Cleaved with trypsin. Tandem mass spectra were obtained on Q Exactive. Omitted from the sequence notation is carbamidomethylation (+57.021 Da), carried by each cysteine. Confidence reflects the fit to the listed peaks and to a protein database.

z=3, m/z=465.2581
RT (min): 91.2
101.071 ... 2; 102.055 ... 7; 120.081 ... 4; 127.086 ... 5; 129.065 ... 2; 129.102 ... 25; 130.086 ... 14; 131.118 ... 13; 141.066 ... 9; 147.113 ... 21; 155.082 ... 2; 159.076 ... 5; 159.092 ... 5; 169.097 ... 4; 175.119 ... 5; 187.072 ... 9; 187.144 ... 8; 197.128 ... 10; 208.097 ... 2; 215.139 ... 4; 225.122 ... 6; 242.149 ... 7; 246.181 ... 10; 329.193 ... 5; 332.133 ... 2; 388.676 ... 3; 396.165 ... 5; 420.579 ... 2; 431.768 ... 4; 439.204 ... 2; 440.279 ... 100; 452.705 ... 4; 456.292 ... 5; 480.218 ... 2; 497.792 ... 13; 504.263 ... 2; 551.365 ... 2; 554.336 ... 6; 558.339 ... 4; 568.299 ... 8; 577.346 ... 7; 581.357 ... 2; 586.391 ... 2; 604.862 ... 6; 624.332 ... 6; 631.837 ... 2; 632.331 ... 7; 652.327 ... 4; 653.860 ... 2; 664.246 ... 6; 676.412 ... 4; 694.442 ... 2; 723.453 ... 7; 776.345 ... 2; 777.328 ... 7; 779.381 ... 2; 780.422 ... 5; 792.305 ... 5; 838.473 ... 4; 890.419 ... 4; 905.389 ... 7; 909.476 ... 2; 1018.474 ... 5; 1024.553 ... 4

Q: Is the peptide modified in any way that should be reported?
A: No modification to report.

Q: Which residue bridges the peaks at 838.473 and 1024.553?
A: Difference 186.080, in line with tryptophan (W) (residue mass 186.079).

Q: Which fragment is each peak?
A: 101.071 [imm Q] | 129.102 [y1-H2O+] | 130.086 [y1-NH3+] | 147.113 [y1+] | 159.092 [imm W] | 225.122 [b2-NH3+] | 242.149 [b2+] | 246.181 [y2+] | 452.705 [b7-H2O++] | 480.218 [DHNI internal] | 504.263 [y8-NH3++] | 568.299 [y9-NH3++] | 586.391 [y5+] | 624.332 [b10++] | 631.837 [y10-H2O++] | 632.331 [y10-NH3++] | 723.453 [y6+] | 838.473 [y7+] | 905.389 [b7-NH3+] | 1018.474 [b8-NH3+] | 1024.553 [y8+]

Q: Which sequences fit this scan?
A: LQQWDHNILVK, confident, 99%

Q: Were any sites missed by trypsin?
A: No missed cleavages.

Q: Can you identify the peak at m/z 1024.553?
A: It is y8+ at m/z 1024.553: the last 8 residues (WDHNILVK), charge 1+.